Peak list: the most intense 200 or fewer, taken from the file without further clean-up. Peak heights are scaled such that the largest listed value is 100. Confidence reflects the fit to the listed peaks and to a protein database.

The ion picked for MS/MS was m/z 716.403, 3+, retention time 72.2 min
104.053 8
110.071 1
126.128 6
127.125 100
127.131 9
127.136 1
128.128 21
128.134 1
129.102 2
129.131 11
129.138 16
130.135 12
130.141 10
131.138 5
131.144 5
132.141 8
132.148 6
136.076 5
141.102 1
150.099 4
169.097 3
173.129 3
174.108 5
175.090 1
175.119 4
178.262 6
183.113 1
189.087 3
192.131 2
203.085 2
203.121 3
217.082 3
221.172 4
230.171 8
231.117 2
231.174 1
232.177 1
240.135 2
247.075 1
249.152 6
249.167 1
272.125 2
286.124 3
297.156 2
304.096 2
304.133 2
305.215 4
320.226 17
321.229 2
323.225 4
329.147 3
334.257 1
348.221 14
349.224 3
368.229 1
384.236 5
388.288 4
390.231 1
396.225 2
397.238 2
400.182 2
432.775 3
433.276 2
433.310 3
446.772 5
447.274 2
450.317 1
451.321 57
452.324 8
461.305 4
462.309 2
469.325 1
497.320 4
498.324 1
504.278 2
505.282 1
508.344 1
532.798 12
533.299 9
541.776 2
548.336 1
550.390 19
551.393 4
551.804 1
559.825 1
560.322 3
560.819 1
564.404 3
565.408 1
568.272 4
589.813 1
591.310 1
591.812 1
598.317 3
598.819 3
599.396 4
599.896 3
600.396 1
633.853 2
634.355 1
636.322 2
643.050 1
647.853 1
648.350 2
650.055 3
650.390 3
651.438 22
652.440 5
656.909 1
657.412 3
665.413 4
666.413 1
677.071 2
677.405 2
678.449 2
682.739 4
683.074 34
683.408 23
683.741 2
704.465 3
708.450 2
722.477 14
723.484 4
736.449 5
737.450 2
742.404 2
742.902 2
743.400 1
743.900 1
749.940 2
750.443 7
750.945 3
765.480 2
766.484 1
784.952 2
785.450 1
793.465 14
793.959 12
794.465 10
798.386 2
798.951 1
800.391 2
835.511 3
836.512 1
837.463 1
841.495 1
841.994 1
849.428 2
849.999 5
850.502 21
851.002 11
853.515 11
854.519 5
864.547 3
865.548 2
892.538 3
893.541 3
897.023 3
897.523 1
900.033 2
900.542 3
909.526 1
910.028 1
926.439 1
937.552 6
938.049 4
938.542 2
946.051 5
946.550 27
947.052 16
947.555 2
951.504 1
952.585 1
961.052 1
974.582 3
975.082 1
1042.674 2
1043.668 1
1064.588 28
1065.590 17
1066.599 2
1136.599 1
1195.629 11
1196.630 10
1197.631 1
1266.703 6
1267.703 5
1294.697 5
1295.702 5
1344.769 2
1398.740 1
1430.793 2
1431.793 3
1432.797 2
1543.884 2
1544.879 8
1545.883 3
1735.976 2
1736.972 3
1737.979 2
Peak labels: y1+ = 451.32, y2+ = 550.39, y3+ = 651.44, y4+ = 722.48, y5+ = 853.52, y6+ = 952.59, b3+ = 384.24, b4+ = 497.32, b4++ = 249.17, b6+ = 665.41, b7+ = 736.45, b8+ = 793.47, b8++ = 397.24, b9+ = 892.54, b9++ = 446.77, b11+ = 1064.59, b11++ = 532.80, b12+ = 1195.63, b12++ = 598.32, b13+ = 1294.70, b13++ = 647.85, y1-H2O+ = 433.31, y4-H2O+ = 704.47, y5-H2O+ = 835.51, a4+ = 469.33, a7+ = 708.45, a8+ = 765.48, a9+ = 864.55, a13+ = 1266.70, internal-PA-CO = 141.10, internal-PA = 169.10, internal-MA-CO = 175.09, internal-MA = 203.09, internal-MV-CO = 203.12, internal-MV = 231.12, internal-PAA = 240.14, internal-DM = 247.08, internal-VGD = 272.13, internal-MAT-H2O = 286.12, internal-PAAG = 297.16, internal-GDM = 304.10, internal-MAT = 304.13, internal-GVGD = 329.15, internal-PAAGV = 396.23, M immonium = 104.05, cleaved tag = 305.22, reporter = 126.13, reporter = 127.13, reporter = 127.13, reporter = 127.14, reporter = 128.13, reporter = 128.13, reporter = 129.13, reporter = 129.14, reporter = 130.14, reporter = 130.14, reporter = 131.14, reporter = 131.14, reporter = 132.14, reporter = 132.15, b9++ isotope = 447.27, y1+ isotope = 452.32, b4+ isotope = 498.32, b11++ isotope = 533.30, y2+ isotope = 551.39, b12++ isotope = 598.82, y3+ isotope = 652.44, b6+ isotope = 666.41, y4+ isotope = 723.48, b7+ isotope = 737.45, a8+ isotope = 766.48, b8+ isotope = 794.47, y5-H2O+ isotope = 836.51, y5+ isotope = 854.52, a9+ isotope = 865.55, b9+ isotope = 893.54, b11+ isotope = 1065.59, b11+ 2nd isotope = 1066.60, b12+ isotope = 1196.63, b12+ 2nd isotope = 1197.63, a13+ isotope = 1267.70, b13+ isotope = 1295.70
ID: LNRLPAAGVGDMVMATVK[TMTpro], probability 0.99
Mods: a TMTpro tag on K18 | Formula: C87[13C]7H164N24[15N]2O26S2 | Theoretical neutral mass: 2146.1927 Da | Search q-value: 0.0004 | Organism: Mus musculus | Neutral mass: 2146.187 Da

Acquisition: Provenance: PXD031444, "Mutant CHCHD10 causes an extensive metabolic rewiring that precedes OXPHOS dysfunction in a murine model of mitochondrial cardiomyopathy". The biological material was derived from Mus musculus. Recorded for this sample: material: heart. The digesting enzyme was trypsin. Note that the data were acquired on Orbitrap Fusion Lumos with HCD fragmentation.